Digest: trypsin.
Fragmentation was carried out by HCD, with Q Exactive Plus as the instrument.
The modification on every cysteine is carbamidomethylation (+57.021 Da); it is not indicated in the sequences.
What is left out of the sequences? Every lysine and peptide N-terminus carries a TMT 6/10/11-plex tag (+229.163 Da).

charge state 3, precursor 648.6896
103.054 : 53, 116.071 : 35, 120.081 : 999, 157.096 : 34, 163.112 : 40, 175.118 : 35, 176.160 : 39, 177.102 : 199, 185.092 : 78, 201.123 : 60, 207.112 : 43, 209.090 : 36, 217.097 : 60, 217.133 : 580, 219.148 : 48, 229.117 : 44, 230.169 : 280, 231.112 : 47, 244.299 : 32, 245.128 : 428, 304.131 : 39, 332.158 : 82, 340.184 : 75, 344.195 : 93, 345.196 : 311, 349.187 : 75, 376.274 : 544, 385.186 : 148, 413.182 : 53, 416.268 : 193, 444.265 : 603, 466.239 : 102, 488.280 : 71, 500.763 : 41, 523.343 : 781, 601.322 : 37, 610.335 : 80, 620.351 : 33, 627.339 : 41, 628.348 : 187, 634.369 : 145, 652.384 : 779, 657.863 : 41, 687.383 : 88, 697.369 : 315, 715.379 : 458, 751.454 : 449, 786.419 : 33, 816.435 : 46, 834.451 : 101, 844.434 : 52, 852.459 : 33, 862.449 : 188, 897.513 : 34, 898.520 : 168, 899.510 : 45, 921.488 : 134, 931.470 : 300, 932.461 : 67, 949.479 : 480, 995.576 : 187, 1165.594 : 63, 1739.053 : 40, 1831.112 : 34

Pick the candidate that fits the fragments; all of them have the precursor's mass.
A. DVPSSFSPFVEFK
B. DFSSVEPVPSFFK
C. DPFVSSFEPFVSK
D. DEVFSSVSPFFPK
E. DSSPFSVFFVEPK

Selected: A, DVPSSFSPFVEFK.

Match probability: 99%
Assignments:
120.081	F immonium
157.096	internal PS-CO
185.092	internal PS
201.123	internal VE-CO
217.133	internal PF-CO
229.117	internal VE
230.169	whole tag
245.128	internal PF
332.158	internal FSP
344.195	internal PFV
345.196	b1
376.274	y1
416.268	a2
444.265	b2
523.343	y2
610.335	b4-H2O
628.348	b4
634.369	y3-H2O
652.384	y3
687.383	a5
697.369	b5-H2O
715.379	b5
751.454	y4
834.451	a6
844.434	b6-H2O
862.449	b6
898.520	y5
921.488	a7
931.470	b7-H2O
949.479	b7
995.576	y6